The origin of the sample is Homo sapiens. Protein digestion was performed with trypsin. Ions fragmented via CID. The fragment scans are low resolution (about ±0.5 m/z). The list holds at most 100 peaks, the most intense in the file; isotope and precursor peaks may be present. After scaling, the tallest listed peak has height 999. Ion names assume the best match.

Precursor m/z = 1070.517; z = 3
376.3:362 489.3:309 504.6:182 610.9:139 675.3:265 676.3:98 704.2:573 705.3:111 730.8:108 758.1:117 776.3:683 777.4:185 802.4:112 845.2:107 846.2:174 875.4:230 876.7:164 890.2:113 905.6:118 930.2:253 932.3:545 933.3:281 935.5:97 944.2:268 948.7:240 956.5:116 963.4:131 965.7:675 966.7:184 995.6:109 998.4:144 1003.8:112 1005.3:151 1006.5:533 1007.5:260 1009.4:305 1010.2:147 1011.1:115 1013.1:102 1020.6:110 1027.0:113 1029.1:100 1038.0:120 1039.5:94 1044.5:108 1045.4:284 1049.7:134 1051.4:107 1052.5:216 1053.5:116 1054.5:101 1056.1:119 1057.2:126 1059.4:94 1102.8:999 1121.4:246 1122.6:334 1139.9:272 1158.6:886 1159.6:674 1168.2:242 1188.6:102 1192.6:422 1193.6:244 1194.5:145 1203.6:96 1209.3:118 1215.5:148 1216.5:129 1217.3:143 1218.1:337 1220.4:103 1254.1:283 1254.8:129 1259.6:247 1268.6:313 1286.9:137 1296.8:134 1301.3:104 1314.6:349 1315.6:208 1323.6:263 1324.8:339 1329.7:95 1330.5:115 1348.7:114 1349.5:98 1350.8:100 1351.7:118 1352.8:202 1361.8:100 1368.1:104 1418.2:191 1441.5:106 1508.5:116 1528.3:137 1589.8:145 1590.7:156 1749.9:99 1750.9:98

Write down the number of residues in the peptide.
Residue count: 22.

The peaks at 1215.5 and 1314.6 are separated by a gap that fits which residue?
Gap: 99.1 | Match: valine (V) | Residue mass: 99.1

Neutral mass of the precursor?
3208.529 Da, where the mass equals 3 times (m/z − 1.00728).

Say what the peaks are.
376.3 y1 +K[TMT6plex], 489.3 y2 +L, 675.3 y3 +W, 776.3 y4 +T, 875.4 y5 +V, 1006.5 y6 +M, 1121.4 y7 +D, 1192.6 y8 +A, 1323.6 y9 +M, 730.8 y10(2+) +H, 1139.9 y16(2+), 704.2 b4, 932.3 b6 +NN, 1215.5 b8 +PW, 1314.6 b9 +V, 1009.4 b14(2+), 1045.4 b15(2+) +A, 1102.8 b16(2+) +D, 1168.2 b17(2+) +M, 676.3 y3 M+1, 705.3 b4 M+1, 777.4 y4 M+1, 933.3 b6 M+1, 1007.5 y6 M+1, 1193.6 y8 M+1, 1216.5 b8 M+1, 1315.6 b9 M+1

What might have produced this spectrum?
1. [TMT6plex]-VFLDNNPWVC[Carbamidomethyl]DC[Carbamidomethyl]HMADMVTWLK[TMT6plex] 0.99

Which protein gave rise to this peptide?
Trophoblast glycoprotein (TPBG, Q13641), residues 289 to 310.

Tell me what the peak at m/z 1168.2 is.
Ion b17(2+) is the peak at m/z 1168.2: the first 17 residues (VFLDNNPWVCDCHMADM), charge 2+.